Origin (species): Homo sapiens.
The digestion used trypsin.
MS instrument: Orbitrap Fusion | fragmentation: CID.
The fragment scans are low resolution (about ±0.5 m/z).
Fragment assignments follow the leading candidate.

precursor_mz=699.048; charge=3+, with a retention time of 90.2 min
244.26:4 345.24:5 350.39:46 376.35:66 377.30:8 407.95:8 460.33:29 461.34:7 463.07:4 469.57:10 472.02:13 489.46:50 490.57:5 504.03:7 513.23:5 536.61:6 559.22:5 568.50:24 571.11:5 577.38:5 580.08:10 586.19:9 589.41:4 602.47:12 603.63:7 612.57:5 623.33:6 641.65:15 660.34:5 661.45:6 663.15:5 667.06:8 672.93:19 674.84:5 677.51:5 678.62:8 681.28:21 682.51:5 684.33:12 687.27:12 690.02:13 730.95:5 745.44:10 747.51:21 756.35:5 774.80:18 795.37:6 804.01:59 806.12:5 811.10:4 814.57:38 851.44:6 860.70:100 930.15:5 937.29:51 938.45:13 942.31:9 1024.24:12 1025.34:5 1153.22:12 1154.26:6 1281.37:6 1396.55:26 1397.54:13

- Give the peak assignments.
  350.39 [y4^2]; 376.35 [y1]; 377.30 [y1 isotope]; 407.95 [y5^2]; 472.02 [y6^2 or b2]; 489.46 [y2]; 490.57 [y2 isotope]; 577.38 [b8^2]; 580.08 [y8^2]; 586.19 [b3]; 602.47 [y3]; 641.65 [b9^2]; 661.45 [y9^2]; 681.28 [y4-H2O]; 690.02 [b10-H2O^2]; 747.51 [b11^2]; 756.35 [b5-H2O]; 804.01 [b12^2]; 814.57 [y5]; 851.44 [b13-H2O^2]; 860.70 [b13^2]; 937.29 [b6]; 938.45 [b6 isotope]; 942.31 [y6]; 1024.24 [b7]; 1025.34 [b7 isotope]; 1281.37 [b9]; 1396.55 [b10]; 1397.54 [b10 isotope]

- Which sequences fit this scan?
  [+229.1629]-ELNSTYSEQDPLLK[+229.1629]
Probability: 0.99

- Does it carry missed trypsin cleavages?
  Missed cleavages: none.

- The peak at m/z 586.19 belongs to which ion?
  m/z 586.19 is identified as b3, representing the first 3 residues (ELN), charge 1+.